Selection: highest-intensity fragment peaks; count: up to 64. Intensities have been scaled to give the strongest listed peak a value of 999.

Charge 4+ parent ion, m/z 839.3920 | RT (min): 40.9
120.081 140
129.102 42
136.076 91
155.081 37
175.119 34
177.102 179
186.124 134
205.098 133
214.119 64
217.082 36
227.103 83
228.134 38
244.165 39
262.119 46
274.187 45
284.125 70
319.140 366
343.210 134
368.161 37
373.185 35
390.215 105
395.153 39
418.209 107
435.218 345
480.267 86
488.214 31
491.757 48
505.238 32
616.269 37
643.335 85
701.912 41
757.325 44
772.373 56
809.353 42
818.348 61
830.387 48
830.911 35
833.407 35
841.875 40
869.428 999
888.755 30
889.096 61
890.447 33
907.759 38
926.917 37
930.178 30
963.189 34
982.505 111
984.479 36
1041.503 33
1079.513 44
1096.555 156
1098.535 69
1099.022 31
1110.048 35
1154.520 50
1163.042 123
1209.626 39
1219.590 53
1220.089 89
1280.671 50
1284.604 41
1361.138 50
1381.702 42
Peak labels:
ion	m/z
y1+	175.119
y3+	343.210
y4+	480.267
y5+	643.335
y6+	772.373
y7+	869.428
y7++	435.218
y8+	982.505
y8++	491.757
y9+	1096.555
y10+	1209.626
y11+	1280.671
y12+	1381.702
y15++	890.447
y18++	1098.535
y19++	1163.042
y20++	1219.590
y22+++	888.755
y23++	1361.138
y23+++	907.759
b2+	205.098
b3+	319.140
b4+	418.209
b5+	505.238
y9-NH3+	1079.513
y19-NH3++	1154.520
b5-NH3+	488.214
b6-H2O+	616.269
a2+	177.102
a4+	390.215
GP internal	155.081
NV-CO internal	186.124
NV internal	214.119
SE internal	217.082
PE internal	227.103
LN internal	228.134
FN internal	262.119
EGP internal	284.125
immonium F	120.081
immonium Y	136.076
y22+++ isotope	889.096
y20++ isotope	1220.089
Putative peptide: GFNVSEGPEIEDDWHNFTALNLPEYHPAR
Certainty: 0.99
Next best: none
Mods: none
Chemical formula: C151H212N40O48
Theoretical neutral mass: 3353.5378 Da
Mass error: +0.3 ppm
Intensity explained: 84%
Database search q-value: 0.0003
Protein's organism: Cellulophaga lytica
Neutral mass: 3353.539 Da
Termini: one end was not made by the enzyme
Order not fixed by the main ion series: G1-F2, P8-E9, D12-W14, H15-F17, P27-A28

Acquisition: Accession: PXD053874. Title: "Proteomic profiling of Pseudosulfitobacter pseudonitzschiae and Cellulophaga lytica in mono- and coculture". The study's record names Cellulophaga lytica and Pseudosulfitobacter pseudonitzschiae. The sample: material: cells from agar colonies; medium: RMAR agar (1.2% agar). Protease for the digest: trypsin. Instrument and fragmentation method: Orbitrap Exploris 480, HCD.